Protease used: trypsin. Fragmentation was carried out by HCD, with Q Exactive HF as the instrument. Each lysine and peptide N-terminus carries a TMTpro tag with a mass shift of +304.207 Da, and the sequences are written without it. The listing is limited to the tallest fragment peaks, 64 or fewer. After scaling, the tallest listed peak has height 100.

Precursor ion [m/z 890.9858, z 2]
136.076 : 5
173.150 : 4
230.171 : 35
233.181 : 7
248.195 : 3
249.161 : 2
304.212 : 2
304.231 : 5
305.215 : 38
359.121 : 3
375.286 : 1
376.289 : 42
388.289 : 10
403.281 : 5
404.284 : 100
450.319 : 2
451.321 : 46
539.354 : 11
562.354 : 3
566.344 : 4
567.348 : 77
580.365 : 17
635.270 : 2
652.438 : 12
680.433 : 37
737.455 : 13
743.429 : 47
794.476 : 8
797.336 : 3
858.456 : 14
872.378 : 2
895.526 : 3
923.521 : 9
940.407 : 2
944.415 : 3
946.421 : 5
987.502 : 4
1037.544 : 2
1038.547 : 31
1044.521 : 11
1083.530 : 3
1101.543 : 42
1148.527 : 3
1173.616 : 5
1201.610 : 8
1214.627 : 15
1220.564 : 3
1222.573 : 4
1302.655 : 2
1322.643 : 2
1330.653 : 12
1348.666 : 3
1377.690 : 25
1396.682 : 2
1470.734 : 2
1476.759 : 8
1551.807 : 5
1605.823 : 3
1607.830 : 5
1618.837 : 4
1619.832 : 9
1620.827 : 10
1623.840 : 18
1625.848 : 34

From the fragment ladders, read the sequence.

The 2+ precursor at m/z 890.9858 corresponds to a neutral mass of 1779.957 Da.

Reading from the C-terminal end, the y series starts at water plus a proton (19.018):
y1 451.321: +432.303 = K(+304.21)
y2 580.365: +129.044 = E
y3 743.429: +163.064 = Y
y4 858.456: +115.027 = D
y5 987.502: +129.046 = E
y6 1044.521: +57.019 = G
y7 1101.543: +57.022 = G
y8 1214.627: +113.084 = L/I
y9 1377.690: +163.063 = Y
Gap from the last y ion to MH+: 403.27 = V with the terminal +304.21

b ladder from the N-terminus, baseline proton = 1.007:
b1 404.284: +403.277 = V with the terminal +304.21
b2 567.348: +163.064 = Y
b3 680.433: +113.085 = L/I
b4 737.455: +57.022 = G
b5 794.476: +57.021 = G
b6 923.521: +129.045 = E
b7 1038.547: +115.026 = D
b8 1201.610: +163.063 = Y
b9 1330.653: +129.043 = E
The gap from the last b ion to the whole peptide (MH+, less water) is 432.30, which corresponds to K(+304.21)

Peptide matched to the spectrum: VYIGGEDYEK, computed mass 1779.954 Da. The steps do not tell L from I, so the letters chosen there are not shown by the ladders.

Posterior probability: 0.99
Annotated peaks: y1 451.321; y2 580.365; y3 743.429; y4 858.456; y5 987.502; y6 1044.521; y7 1101.543; y8 1214.627; y9 1377.690; b1 404.284; b2 567.348; b3 680.433; b4 737.455; b5 794.476; b6 923.521; b7 1038.547; b8 1201.610; b9 1330.653; y2-H2O 562.354; y7-H2O 1083.530; a1 376.289; a2 539.354; a3 652.438; a6 895.526; a8 1173.616; a9 1302.655; internal GGED 359.121; immonium Y 136.076; whole tag 305.215